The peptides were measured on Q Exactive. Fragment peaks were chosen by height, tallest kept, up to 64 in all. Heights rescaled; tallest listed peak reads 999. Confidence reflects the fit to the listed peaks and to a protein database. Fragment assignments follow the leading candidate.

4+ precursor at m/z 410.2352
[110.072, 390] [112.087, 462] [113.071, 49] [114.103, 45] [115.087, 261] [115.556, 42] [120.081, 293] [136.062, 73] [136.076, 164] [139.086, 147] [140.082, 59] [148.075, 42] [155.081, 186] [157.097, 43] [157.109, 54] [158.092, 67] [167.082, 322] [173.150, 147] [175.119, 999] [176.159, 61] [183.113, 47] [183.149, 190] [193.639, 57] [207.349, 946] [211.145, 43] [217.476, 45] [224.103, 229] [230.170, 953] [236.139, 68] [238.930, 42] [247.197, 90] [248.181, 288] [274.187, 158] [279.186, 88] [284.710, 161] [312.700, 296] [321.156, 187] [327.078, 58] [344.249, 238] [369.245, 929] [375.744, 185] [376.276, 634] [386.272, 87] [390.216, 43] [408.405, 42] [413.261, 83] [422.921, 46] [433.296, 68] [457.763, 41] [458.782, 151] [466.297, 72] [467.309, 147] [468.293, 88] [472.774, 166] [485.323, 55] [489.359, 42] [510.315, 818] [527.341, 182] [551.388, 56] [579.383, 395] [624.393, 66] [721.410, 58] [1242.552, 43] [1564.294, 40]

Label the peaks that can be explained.
175.119 is y1 +R | 274.187 is y2 +V | 527.341 is y4 +PR | 624.393 is y5 +P | 312.700 is y5++ | 386.272 is b1 +(tmt)-R | 193.639 is b1++ | 375.744 is b5++ | 157.109 is y1-H2O | 158.092 is y1-NH3 | 413.261 is y3-NH3 | 510.315 is y4-NH3 | 472.774 is y9-H3PO4++ | 466.297 is b2-NH3 | 579.383 is b3-NH3 | 458.782 is b7-H3PO4++ | 112.087 is immonium R-NH3 | 230.170 is intact tag

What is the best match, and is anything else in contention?
(tmt)-RPLPGPS(ph)PPRVR (99%)

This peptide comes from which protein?
Regulator of G-protein signaling 12 (RGS12, O14924), residues 10 to 21.

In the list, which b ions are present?
b1 and b5.